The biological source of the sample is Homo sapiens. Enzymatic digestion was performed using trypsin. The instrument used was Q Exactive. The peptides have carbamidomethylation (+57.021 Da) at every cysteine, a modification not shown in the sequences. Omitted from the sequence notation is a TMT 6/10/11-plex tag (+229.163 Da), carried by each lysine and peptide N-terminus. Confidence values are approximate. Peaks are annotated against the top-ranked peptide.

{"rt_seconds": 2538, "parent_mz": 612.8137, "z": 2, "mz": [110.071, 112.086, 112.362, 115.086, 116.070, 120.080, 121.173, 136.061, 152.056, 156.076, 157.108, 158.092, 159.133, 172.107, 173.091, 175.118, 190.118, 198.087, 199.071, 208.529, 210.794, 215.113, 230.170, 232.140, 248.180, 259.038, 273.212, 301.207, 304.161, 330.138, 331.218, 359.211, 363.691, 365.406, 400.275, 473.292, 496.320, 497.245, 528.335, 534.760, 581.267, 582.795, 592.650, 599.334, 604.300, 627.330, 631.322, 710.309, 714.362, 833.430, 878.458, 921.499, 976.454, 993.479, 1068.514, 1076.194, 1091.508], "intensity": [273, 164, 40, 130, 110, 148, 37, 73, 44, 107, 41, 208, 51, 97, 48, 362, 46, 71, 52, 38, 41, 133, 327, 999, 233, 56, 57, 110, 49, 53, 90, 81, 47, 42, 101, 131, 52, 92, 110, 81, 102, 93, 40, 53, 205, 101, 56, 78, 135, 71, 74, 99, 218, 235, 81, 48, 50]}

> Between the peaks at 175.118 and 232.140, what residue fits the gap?
The distance between the peaks is 57.022, which fits the residue mass of glycine (G), 57.021.

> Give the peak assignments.
imm R-NH3	112.09
imm F	120.08
y(1)-H2O	157.11
y(1)-NH3	158.09
y(1)	175.12
y(2)-NH3	215.11
tag ion	230.17
y(2)	232.14
y(3)-NH3	330.14
a(1)	331.22
b(1)	359.21
b(6)^2	497.25
y(5)	581.27
precursor-NH3^2	604.30
b(3)-NH3	627.33
y(6)	710.31
b(4)-NH3	714.36
b(5)	878.46
b(6)-NH3	976.45
b(6)	993.48

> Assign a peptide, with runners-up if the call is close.
1. ERESFDGR (confidence 99%)

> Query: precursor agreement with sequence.
Against the calculated m/z of 612.8122, the error is +2.5 ppm.